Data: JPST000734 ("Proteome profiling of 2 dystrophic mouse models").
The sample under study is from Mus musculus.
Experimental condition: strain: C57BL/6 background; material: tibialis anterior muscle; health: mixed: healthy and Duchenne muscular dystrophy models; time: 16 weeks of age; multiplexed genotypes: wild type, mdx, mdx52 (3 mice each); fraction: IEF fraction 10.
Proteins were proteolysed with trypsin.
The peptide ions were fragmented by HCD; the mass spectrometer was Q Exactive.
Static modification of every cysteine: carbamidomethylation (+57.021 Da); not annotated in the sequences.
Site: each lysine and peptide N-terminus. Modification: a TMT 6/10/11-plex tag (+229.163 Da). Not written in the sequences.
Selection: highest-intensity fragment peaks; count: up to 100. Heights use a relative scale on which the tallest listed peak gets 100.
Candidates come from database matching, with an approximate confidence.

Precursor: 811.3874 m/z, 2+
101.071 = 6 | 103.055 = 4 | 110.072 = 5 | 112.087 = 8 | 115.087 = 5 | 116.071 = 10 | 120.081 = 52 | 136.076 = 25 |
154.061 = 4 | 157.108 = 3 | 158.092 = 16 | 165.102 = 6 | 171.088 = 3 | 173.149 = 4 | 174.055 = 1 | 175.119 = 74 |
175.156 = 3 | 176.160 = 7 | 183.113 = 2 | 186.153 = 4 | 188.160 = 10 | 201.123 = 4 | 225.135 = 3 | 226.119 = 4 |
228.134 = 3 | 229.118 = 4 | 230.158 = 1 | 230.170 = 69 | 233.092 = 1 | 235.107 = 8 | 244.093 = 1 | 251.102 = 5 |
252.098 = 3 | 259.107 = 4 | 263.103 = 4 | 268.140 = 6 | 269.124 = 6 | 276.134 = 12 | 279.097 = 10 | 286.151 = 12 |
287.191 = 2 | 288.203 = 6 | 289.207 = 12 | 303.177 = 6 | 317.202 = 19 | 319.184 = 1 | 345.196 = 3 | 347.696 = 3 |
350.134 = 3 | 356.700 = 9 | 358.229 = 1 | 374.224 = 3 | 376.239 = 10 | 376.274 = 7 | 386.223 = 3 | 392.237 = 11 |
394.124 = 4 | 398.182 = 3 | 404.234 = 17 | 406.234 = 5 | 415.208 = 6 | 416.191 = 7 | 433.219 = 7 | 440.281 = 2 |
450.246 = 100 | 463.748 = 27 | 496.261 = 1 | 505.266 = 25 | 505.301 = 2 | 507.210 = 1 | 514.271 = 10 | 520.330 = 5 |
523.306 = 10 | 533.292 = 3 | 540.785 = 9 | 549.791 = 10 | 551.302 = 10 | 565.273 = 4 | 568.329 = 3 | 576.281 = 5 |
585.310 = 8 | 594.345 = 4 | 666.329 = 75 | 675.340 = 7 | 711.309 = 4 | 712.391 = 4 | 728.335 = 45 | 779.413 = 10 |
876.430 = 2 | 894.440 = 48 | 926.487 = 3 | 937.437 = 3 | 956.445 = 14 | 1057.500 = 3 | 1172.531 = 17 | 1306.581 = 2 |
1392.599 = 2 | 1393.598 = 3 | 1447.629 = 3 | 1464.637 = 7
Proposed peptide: SSFDLDYDFQR [near certain]
Molecular formula: C70[13C]4H105N16[15N]O24
Mass error: -1.3 ppm
Backbone bonds with an ion: 10 of 10
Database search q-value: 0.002
Protein: Heterogeneous nuclear ribonucleoproteins C1/C2 (Hnrnpc, Q9Z204)
Species: Mus musculus
Fragment annotation:
y(3)	450.246
b(4)	666.329
y(1)	175.119
cleaved tag	230.170
immonium F	120.081
b(6)	894.440
y(5)	728.335
immonium Y	136.076
b(1)	317.202
b(8)	1172.531
b(2)	404.234
y(1)-NH3	158.092
y(7)	956.445
y(2)-NH3	286.151
a(1)	289.207
int. FQ	276.134
b(5)	779.413
b(3)	551.302
int. DY	279.097
a(2)	376.239
a(3)	523.306
immonium R-NH3	112.087
int. SF	235.107
y(3)-NH3	433.219
y(2)	303.177
immonium Q	101.071
int. DY-CO	251.102
int. DL	229.118
y(4)	565.273
int. DL-CO	201.123
int. FD	263.103
int. DYD	394.124
y(5)-NH3	711.309
b(2)-H2O	386.223
b(3)-H2O	533.292
int. SFD	350.134
y(1)-H2O	157.108
b(7)	1057.500
b(6)-H2O	876.430
int. DLDY	507.210